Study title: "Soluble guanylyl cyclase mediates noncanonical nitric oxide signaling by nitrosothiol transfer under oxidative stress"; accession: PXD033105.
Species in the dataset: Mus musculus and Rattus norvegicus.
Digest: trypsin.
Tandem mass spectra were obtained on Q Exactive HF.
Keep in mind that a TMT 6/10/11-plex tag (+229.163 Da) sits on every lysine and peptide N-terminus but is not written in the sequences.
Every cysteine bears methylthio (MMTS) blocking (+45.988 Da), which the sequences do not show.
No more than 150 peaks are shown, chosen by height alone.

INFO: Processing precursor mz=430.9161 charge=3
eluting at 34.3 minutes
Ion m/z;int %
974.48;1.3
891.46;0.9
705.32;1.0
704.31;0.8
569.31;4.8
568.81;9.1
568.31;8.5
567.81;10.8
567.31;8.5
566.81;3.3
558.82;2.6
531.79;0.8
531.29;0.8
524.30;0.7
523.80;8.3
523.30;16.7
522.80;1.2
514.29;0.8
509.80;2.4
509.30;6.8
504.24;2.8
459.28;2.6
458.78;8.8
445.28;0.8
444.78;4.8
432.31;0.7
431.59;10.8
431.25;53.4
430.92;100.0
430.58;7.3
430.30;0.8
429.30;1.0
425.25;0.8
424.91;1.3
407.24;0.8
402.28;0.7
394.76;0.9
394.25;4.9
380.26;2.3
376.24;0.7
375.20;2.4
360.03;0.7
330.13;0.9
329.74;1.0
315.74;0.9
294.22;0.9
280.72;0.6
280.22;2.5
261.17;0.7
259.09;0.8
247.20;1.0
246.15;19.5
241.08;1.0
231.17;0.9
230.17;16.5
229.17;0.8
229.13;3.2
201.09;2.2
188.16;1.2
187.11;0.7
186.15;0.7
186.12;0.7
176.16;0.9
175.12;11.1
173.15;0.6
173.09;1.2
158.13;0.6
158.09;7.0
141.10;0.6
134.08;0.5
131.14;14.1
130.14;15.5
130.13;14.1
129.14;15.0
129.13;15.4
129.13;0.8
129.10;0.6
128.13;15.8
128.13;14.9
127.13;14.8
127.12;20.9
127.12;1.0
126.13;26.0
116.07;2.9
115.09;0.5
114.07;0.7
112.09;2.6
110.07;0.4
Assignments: 175.12 [y1 +R] | 246.15 [y2 +A] | 375.20 [y3 +E] | 504.24 [y4 +E] | 704.31 [y6 +AE] | 294.22 [b1²⁺ +K] | 329.74 [b2²⁺ +A] | 394.25 [b3²⁺ +E] | 458.78 [b4²⁺ +E] | 523.30 [b5²⁺ +E] | 558.82 [b6²⁺ +A] | 158.09 [y1-NH3] | 229.13 [y2-NH3] | 514.29 [b5-H2O²⁺] | 424.91 [precursor-H2O³⁺] | 430.92 [precursor³⁺] | 173.09 [int(AE-CO)] | 201.09 [int(AE)] | 241.08 [int(EE-H2O)] | 259.09 [int(EE)] | 330.13 [int(AEE)] | 112.09 [imm R-NH3] | 230.17 [tag ion] | 126.13 [tag reporter] | 127.12 [tag reporter] | 127.12 [tag reporter] | 127.13 [tag reporter] | 128.13 [tag reporter] | 128.13 [tag reporter] | 129.13 [tag reporter] | 129.13 [tag reporter] | 129.14 [tag reporter] | 130.13 [tag reporter] | 130.14 [tag reporter] | 131.14 [tag reporter] | 231.17 [tag ion+i] | 394.76 [b3²⁺+i] | 425.25 [precursor-H2O³⁺+i] | 431.25 [precursor³⁺+i] | 431.59 [precursor³⁺+2i] | 459.28 [b4²⁺+i] | 523.80 [b5²⁺+i] | 524.30 [b5²⁺+2i]
Putative peptide: KAEEEAR (0.99)
Chemical formula: C49[13C]8H97N13[15N]2O18 | Calculated monoisotopic mass: 1289.7345 Da | Mass error: -6.2 ppm | Bonds covered: 6 of 6